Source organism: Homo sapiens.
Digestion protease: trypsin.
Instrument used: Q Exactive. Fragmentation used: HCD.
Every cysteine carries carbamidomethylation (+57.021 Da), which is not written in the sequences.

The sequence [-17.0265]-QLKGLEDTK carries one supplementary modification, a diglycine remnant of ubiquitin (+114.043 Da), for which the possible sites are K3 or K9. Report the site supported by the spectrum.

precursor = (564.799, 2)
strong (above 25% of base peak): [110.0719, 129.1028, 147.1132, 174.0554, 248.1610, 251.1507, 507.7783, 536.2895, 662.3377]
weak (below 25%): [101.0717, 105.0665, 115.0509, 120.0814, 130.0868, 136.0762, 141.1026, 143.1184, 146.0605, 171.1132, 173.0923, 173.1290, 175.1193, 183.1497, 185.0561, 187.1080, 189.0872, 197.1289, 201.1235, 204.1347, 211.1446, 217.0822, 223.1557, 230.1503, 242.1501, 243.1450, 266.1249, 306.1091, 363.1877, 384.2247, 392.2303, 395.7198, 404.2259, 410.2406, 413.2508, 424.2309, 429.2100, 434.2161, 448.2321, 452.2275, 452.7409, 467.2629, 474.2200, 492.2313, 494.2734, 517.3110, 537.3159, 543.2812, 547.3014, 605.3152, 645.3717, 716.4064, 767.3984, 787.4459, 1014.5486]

The peptide is [-17.0265]-QLK[+114.0429]GLEDTK; the site is K3. K3 accounts for y1 at 147.1132, y2 at 248.1610 and y6 at 662.3377, which K9 cannot do.

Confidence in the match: 99%
Fragment assignments:
- 101.0717: Q immonium
- 129.1028: y1-H2O
- 130.0868: y1-NH3
- 147.1132: y1
- 197.1289: a2
- 230.1503: y2-H2O
- 248.1610: y2
- 363.1877: y3
- 413.2508: int. LK[+114.0429]G
- 452.7409: y7^2
- 467.2629: b3
- 474.2200: y4-H2O
- 492.2313: y4
- 605.3152: y5
- 662.3377: y6